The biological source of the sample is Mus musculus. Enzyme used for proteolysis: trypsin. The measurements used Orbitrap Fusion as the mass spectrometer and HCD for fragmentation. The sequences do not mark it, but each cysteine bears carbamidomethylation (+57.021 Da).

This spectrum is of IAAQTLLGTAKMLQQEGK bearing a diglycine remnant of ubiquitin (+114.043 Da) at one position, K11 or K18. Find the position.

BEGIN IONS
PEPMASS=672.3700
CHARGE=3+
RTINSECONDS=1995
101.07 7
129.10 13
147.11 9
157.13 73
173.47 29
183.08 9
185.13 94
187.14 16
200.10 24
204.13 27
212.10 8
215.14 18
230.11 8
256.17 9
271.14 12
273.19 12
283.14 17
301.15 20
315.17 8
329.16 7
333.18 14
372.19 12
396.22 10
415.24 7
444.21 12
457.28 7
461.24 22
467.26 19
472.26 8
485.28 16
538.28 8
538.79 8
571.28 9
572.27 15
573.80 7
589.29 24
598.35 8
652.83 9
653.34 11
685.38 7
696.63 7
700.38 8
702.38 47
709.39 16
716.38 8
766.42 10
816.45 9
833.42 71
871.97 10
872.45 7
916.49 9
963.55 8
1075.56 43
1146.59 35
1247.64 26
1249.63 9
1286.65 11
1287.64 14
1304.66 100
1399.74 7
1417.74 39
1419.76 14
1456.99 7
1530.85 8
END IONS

Position of the modification: K11. Written out: IAAQTLLGTAK(gg)MLQQEGK. The modification must be on K11, not on K18, to fit y2 at 204.13, y6 at 702.38 and y7 at 833.42.

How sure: 0.99
Fragment ions:
y1 147.11
y2 204.13
y3 333.18
y4 461.24
y5 589.29
y6 702.38
y7 833.42
y8 1075.56
y8^2 538.28
y9 1146.59
y9^2 573.80
y10 1247.64
y11 1304.66
y11^2 652.83
y12 1417.74
y12^2 709.39
y13 1530.85
y14^2 816.45
b2 185.13
b3 256.17
b5 485.28
b6 598.35
y1-H2O 129.10
y3-H2O 315.17
y4-NH3 444.21
y5-H2O 571.28
y5-NH3 572.27
y11-H2O 1286.65
y11-NH3 1287.64
y12-H2O 1399.74
y12-H2O^2 700.38
y15-NH3^2 871.97
b5-H2O 467.26
a2 157.13
a5 457.28
int TL-CO 187.14
int AQ 200.10
int QT-H2O 212.10
int TL 215.14
int QT 230.11
int AAQ 271.14
int AQT-H2O 283.14
int AQT 301.15
int AAQT 372.19
int GTAK(gg) 472.26
imm Q 101.07
y11^2 isotope 653.34